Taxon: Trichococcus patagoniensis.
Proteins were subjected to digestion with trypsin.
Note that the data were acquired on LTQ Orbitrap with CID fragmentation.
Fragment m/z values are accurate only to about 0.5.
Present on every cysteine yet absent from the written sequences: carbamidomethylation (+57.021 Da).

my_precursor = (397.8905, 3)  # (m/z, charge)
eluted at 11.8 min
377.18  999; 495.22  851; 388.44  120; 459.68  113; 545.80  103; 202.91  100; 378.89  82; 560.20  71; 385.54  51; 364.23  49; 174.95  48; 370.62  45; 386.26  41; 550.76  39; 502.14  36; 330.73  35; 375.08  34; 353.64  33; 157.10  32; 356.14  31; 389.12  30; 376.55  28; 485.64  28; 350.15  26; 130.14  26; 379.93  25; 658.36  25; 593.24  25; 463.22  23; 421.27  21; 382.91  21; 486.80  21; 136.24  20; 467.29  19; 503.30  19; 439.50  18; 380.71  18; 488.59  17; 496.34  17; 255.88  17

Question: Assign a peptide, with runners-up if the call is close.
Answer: {"TTAIM[+15.9949]GVGAAKR": 0.98}

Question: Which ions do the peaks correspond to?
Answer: 495.22 [y10^2+], 459.68 [y9^2+], 545.80 [y11^2+], 202.91 [b2], 502.14 [y5], 356.14 [y3-H2O], 658.36 [y7]

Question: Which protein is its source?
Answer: PiT family inorganic phosphate transporter (C8U37_105114, A0A2T5IN17), residues 301 to 312.